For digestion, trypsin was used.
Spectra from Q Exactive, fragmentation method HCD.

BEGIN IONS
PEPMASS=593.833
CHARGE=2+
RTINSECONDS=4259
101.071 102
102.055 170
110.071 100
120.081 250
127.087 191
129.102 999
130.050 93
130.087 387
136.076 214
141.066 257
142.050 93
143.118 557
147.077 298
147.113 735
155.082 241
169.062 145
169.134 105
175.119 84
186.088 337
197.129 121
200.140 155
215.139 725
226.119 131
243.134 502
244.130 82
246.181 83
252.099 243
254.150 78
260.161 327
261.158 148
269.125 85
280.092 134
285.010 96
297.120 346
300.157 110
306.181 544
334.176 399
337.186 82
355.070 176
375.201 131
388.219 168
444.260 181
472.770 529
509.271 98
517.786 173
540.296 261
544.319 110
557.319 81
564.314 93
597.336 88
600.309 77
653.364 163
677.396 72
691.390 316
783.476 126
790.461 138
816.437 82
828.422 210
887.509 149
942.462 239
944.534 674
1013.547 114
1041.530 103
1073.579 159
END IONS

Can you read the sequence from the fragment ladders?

The precursor appears at m/z 593.833 with charge 2+; its neutral mass is 1185.651 Da.

y series from the C-terminal end, starting value H2O + H+ (19.018):
y1 147.113: +128.095 = K
y 388.219: +241.106 = an unread stretch
y 544.319: +156.100 = R
y 691.390: +147.071 = F
y 790.461: +99.071 = V
y 887.509: +97.048 = P
y 944.534: +57.025 = G
y 1073.579: +129.045 = E
Between the last y ion and the whole peptide (MH+): 113.08 = L/I

b series, read from the N-terminus, starting from a proton (1.007):
b2 243.134: +242.127 = a gap that could be E + L/I, or K + N
b3 300.157: +57.023 = G

Together the steps give LEGPVFR[241.106]K, with each open stretch written as its mass. Leu and Ile weigh the same, so both are written L.

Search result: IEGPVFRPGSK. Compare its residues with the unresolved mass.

241.106 = PGS (calculated 241.106)
Its calculated mass is 1185.651 Da, and the precursor gives 1185.651.

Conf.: very high
Peak annotations: 129.102 is y(1)-H2O, 147.113 is y(1), 215.139 is a(2), 944.534 is y(9), 472.770 is y(9)++, 243.134 is b(2), 130.087 is y(1)-NH3, 691.390 is y(6), 120.081 is F immonium, 444.260 is y(8)++, 102.055 is E immonium, 388.219 is y(4), 1073.579 is y(10), 887.509 is y(8), 790.461 is y(7), 544.319 is y(5), 300.157 is b(3), 254.150 is internal GPV